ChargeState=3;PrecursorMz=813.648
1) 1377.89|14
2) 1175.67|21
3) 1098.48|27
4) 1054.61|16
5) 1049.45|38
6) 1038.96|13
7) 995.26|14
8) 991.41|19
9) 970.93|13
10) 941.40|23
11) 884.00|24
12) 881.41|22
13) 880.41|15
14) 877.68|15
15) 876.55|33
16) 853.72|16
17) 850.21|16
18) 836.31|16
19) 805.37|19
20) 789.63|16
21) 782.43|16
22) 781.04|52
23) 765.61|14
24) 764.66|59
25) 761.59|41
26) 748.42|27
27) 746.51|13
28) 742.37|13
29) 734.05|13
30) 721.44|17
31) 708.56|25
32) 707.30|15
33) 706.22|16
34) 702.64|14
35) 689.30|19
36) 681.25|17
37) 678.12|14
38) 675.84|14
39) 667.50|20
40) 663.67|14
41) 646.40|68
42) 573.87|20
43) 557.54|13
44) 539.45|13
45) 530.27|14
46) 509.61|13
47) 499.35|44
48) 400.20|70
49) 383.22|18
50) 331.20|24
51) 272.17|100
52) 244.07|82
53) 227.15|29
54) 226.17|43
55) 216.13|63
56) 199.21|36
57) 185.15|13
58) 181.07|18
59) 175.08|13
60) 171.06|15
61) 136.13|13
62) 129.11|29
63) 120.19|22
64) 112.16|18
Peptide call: NESEDNKFSDDS(ph)DDDFVQPR - 50% / NESEDNKFS(ph)DDSDDDFVQPR - 50%
Same sequence; the site is what is uncertain.
Taxon: Homo sapiens
Precursor neutral mass: 2437.922 Da
Fragment annotation (best match):
  120.19 Imm-F
  175.08 y1
  216.13 a2
  226.17 b2-H2O
  244.07 b2
  272.17 y2
  331.20 b3
  383.22 y3-NH3
  400.20 y3
  499.35 y4
  646.40 y5
  675.84 b12-H3PO4++
  689.30 b6
  761.59 y6
  781.04 precursor-H3PO4+++
  782.43 b13++
  876.55 y7
  877.68 y7 isotope
  884.00 y15-H3PO4++
  941.40 y16-H3PO4++
  970.93 b16++
  991.41 y8
  1049.45 y18-H3PO4++
  1098.48 y18++

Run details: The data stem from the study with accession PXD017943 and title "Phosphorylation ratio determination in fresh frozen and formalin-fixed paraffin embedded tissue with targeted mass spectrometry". The sample derives from Homo sapiens. Conditions of this sample: material: fresh frozen brain tissue; clinical group: glioblastoma multiforme. Analysis was carried out on Orbitrap Fusion Lumos. The fragment scans are low resolution (about ±0.5 m/z).